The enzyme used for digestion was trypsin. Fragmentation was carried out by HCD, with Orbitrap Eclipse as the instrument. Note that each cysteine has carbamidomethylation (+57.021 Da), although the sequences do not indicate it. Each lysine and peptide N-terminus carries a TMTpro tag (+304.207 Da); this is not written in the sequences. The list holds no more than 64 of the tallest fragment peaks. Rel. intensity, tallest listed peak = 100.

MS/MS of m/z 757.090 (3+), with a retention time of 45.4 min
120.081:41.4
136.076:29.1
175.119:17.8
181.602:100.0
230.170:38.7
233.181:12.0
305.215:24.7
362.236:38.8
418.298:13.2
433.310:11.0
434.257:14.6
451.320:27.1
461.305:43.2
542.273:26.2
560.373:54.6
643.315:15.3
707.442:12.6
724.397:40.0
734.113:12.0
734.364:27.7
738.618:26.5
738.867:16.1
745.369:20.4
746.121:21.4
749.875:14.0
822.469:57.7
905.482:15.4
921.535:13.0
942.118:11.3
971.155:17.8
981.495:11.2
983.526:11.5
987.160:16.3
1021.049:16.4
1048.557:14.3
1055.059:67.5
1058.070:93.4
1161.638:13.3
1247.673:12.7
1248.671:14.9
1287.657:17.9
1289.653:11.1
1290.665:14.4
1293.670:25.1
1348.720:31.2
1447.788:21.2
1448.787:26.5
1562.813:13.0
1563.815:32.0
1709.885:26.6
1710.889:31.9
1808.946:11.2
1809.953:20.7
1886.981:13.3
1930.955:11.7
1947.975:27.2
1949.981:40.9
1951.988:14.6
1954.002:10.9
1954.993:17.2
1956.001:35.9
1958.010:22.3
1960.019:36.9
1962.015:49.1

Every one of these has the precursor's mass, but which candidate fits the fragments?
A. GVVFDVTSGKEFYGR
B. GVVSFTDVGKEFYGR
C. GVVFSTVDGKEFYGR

The answer is GVVFDVTSGKEFYGR, option A. Matched b and y ions: 15 for A, 7 for B and 9 for C.

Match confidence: 0.99
Fragment matches: 822.47 (b5), 560.37 (b3), 461.31 (b2), 120.08 (imm. F), 724.40 (y10^2), 362.24 (b1), 1710.89 (y12 iso1), 1348.72 (y9), 136.08 (imm. Y), 1709.89 (y12), 1448.79 (y10 iso1), 542.27 (y4), 305.22 (tag ion), 1447.79 (y10), 1809.95 (y13 iso1), 175.12 (y1), 1248.67 (y8 iso1), 1562.81 (y11), 921.54 (b6), 1247.67 (y8), 707.44 (b4), 1808.95 (y13), 433.31 (a2)